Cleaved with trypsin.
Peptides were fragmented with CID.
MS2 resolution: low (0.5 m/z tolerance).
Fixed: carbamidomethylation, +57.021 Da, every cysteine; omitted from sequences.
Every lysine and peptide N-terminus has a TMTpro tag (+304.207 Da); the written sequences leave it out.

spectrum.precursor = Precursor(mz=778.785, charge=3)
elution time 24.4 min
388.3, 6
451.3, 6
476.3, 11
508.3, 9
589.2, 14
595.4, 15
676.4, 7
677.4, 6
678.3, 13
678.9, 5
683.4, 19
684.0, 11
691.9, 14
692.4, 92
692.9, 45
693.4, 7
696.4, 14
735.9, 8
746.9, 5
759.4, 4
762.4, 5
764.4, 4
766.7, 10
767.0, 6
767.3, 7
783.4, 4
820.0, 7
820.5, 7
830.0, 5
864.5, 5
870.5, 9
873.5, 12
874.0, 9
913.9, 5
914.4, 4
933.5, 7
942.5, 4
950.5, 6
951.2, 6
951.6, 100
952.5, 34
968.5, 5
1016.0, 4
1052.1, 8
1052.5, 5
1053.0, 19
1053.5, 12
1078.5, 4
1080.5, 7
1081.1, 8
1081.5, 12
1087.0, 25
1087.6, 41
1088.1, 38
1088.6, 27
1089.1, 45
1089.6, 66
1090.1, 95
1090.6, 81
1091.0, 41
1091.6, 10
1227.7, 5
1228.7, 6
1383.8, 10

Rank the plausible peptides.
#1 GNISTSSKPASTSGK (0.99)

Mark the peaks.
{"y7": 951.6, "b8^2 or y8^2": 692.4, "y7 M+1": 952.5, "b8-H2O^2 or y8-H2O^2": 683.4, "y3": 595.4, "b3": 589.2, "y4": 696.4, "y4-H2O": 678.3, "y12^2": 873.5, "y8 or b8": 1383.8, "y2": 508.3, "b12^2": 870.5, "y9^2": 735.9, "b4": 676.4, "b11^2": 820.0, "y1": 451.3, "y11^2": 830.0, "b13^2": 913.9, "b6": 864.5, "y5": 783.4, "b5-H2O": 759.4, "b14^2": 942.5}

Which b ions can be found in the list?
b3, b4, b6, b11, b12, b13 and b14.